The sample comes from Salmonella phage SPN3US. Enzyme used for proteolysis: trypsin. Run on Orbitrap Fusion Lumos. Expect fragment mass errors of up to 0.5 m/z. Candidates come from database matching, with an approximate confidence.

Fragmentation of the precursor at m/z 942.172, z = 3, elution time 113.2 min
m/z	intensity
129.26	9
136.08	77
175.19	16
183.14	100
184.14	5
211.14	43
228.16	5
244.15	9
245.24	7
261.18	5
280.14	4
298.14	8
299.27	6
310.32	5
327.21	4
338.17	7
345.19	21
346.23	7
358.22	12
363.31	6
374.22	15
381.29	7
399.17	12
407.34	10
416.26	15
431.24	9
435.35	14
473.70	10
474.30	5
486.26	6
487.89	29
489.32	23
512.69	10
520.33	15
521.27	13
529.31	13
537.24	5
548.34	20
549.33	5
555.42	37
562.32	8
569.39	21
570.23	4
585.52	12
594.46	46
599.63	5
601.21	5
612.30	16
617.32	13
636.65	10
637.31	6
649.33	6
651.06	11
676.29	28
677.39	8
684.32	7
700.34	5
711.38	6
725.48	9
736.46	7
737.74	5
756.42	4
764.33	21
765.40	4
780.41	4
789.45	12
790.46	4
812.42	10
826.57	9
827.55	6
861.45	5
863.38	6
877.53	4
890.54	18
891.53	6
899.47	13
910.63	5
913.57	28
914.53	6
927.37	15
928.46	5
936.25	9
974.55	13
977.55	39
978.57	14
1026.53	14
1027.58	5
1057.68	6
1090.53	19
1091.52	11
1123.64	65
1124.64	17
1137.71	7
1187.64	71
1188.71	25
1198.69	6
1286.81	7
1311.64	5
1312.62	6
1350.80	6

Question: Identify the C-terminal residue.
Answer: R (arginine).

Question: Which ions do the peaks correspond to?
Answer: 136.08 immonium Y | 1187.64 y11 | 594.46 y11²⁺ | 977.55 y9 | 676.29 y6 | 1188.71 y11 isotope | 489.32 y9²⁺ | 345.19 y3 | 548.34 b5 | 1090.53 y10 | 890.54 y8 | 175.19 y1 | 520.33 a5 | 416.26 y4 | 978.57 y9 isotope | 435.35 b4 | 529.31 y5 | 789.45 y7 | 1091.52 y10 isotope | 826.57 b7 | 677.39 y6 isotope | 338.17 b3 | 1198.69 b10 | 711.38 b6 | 1350.80 y12 | 891.53 y8 isotope | 827.55 b7 isotope | 1057.68 y18²⁺ | 549.33 b5 isotope | 1311.64 b11 | 327.21 y3-H2O | 790.46 y7 isotope

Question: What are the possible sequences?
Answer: (pyro)-QLLPIYDKPM(ox)IYYPLSTLM(ox)LAGIR
Confidence: 0.99